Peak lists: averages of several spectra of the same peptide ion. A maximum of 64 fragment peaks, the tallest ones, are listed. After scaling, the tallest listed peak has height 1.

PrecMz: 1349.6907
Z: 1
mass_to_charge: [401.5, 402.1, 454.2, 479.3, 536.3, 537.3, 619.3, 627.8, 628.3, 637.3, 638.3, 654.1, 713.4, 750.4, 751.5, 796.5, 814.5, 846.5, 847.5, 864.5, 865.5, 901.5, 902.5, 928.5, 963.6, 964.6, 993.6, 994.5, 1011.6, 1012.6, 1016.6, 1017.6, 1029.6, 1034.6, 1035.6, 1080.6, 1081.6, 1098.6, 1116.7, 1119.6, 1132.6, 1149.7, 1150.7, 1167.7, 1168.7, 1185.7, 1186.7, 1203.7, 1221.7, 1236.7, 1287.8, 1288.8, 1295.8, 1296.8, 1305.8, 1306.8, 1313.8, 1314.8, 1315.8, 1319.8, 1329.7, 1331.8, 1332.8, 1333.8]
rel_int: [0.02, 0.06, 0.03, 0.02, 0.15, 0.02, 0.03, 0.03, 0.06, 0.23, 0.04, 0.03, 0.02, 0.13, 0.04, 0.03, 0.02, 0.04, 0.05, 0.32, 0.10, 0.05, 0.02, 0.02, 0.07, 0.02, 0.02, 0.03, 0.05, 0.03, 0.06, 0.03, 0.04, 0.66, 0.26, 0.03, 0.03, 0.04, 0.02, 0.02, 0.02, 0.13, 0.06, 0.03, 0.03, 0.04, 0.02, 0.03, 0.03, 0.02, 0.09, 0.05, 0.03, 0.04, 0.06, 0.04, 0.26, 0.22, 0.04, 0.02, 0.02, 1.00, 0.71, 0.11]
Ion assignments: 536.3 y6 | 537.3 y6 13C | 637.3 y7 | 638.3 y7 13C | 750.4 y8 | 751.5 y8 13C | 796.5 b8-H2O | 864.5 y9 | 865.5 y9 13C | 1011.6 b11-H2O | 1012.6 b11-H2O 13C | 1034.6 y11 | 1035.6 y11 13C | 1098.6 b12-H2O | 1149.7 y12 | 1150.7 y12 13C | 1331.8 parent-H2O
ID: LSDAVNLTGGTSSK
Confidence: almost certain
Runners-up: none
Modifications: none
Intensity explained: 54%
From protein: Colicin I receptor (cirA, P17315)
Position in protein: 343-356
Organism: Escherichia coli

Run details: The sample analysed here came from Escherichia coli. Which fragmentation method? CID. Fragments were measured at unit resolution, so match them within 0.5 m/z.